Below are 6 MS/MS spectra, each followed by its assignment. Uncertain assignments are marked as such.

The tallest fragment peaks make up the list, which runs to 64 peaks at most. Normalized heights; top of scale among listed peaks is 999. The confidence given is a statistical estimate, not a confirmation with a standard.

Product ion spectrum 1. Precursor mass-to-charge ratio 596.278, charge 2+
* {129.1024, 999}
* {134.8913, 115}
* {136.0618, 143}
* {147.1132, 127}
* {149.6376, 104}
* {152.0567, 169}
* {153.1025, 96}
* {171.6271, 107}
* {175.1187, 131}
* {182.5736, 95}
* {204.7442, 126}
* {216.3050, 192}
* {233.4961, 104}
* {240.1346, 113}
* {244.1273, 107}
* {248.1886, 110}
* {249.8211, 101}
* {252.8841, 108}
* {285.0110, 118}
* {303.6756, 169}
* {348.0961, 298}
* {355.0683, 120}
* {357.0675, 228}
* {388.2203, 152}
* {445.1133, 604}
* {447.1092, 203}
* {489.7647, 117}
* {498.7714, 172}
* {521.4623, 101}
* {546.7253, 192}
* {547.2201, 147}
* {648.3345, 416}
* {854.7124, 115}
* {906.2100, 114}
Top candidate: no peptide assigned

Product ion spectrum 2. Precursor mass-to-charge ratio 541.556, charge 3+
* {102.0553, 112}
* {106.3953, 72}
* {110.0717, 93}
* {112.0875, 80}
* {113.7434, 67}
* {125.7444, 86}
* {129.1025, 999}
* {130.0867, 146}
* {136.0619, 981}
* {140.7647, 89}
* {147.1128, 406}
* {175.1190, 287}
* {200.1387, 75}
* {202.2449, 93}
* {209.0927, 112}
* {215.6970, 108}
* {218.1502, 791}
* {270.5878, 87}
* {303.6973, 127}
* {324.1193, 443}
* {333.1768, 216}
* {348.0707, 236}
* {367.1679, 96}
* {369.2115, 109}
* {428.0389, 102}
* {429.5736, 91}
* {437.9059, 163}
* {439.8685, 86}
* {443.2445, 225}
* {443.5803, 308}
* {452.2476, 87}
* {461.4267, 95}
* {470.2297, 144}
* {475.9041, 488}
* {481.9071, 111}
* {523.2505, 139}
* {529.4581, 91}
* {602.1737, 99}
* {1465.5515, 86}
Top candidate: not identified

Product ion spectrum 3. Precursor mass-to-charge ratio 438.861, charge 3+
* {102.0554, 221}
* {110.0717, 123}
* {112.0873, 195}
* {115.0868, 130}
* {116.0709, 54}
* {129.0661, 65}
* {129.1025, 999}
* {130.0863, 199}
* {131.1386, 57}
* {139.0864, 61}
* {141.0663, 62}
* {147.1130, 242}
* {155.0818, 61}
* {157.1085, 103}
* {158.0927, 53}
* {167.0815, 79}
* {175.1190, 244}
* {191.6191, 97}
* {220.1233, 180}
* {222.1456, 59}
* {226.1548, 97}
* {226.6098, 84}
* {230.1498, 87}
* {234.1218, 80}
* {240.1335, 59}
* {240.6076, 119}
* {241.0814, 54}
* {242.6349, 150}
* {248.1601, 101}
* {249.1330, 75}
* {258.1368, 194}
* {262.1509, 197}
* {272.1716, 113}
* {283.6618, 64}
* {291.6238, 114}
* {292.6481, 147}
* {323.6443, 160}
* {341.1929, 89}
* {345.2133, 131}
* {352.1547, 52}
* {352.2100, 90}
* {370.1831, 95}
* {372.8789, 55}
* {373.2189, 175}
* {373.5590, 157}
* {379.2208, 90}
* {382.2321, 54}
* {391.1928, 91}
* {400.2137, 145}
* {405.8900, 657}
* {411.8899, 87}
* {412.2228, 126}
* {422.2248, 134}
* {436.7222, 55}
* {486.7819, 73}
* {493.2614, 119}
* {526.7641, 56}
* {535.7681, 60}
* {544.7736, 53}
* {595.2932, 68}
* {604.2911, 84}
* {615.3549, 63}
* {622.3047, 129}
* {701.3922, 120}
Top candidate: SGRS[Phospho]PQEASSTK (probable) or S[Phospho]GRSPQEASSTK (unlikely)
The fragments leave the site open.
Elemental formula: C48H84N17O24P
Residues whose order the peaks leave open: S1-Q6
Assignments (best match): y1-H2O at 129.1025, y1 at 147.1130, immonium E at 102.0554, y1-NH3 at 130.0863, immonium R-NH3 at 112.0873, y4 at 422.2248, y6 at 622.3047, y5 at 493.2614, y2 at 248.1601, b4-H3PO4 at 370.1831, y2-H2O at 230.1498, y6-H2O at 604.2911, b5-H3PO4^2 at 234.1218, b6-H3PO4 at 595.2932, y2-NH3^2 at 116.0709

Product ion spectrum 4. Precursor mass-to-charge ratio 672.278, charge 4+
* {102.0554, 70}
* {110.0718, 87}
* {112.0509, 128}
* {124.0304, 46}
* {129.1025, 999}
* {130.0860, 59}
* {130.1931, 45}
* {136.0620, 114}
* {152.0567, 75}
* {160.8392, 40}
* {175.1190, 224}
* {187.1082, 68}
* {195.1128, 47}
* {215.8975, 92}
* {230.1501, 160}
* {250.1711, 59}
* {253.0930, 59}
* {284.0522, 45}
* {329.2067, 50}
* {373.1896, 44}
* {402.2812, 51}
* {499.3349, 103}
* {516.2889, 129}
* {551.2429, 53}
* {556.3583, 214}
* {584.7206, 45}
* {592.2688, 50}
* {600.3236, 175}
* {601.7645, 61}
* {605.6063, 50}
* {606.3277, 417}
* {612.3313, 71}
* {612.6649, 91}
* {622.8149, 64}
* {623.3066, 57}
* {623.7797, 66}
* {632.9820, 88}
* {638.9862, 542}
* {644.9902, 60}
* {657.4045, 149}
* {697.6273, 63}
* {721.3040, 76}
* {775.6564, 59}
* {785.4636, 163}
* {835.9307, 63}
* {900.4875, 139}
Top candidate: unassigned

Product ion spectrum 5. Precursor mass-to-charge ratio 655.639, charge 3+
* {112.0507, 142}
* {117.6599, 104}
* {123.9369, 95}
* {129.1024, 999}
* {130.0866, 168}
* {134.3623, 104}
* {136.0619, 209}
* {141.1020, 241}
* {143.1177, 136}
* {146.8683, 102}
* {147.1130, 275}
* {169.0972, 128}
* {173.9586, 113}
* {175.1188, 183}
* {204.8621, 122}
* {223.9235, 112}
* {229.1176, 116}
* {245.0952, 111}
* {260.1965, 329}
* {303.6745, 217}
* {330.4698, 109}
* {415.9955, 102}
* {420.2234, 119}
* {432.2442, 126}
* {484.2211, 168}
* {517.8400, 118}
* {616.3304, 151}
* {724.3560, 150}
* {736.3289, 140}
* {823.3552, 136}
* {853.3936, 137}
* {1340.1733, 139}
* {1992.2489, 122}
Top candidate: not identified

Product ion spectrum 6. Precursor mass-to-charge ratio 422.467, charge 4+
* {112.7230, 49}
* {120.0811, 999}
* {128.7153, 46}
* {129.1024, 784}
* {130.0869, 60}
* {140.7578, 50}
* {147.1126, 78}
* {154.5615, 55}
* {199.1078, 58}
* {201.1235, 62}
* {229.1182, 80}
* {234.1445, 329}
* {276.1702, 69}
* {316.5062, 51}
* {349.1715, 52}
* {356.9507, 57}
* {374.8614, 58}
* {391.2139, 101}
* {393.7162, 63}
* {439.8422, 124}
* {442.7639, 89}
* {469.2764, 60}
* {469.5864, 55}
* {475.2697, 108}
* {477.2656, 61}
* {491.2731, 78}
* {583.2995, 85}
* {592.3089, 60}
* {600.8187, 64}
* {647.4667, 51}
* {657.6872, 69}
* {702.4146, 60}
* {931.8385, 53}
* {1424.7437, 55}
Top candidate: FKIDSNIS[Phospho]PKKDSK (probable)
Elemental formula: C71H120N19O26P
Residues whose order the peaks leave open: F1-K2, I3-S8, P9-K10
Assignments: immonium F at 120.0811, y1-H2O at 129.1024, y2 at 234.1445, y8-H3PO4^2 at 442.7639, int. ID at 229.1182, y1 at 147.1126, b2 at 276.1702, y11-H3PO4^2 at 600.8187, int. ID-CO at 201.1235, y4 at 477.2656, y6 at 702.4146, int. PKKD at 469.2764, y1-NH3 at 130.0869, y3 at 349.1715

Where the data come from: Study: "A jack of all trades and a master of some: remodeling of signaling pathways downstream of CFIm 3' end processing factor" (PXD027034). Sample from Homo sapiens. Acquisition was done on Q Exactive HF.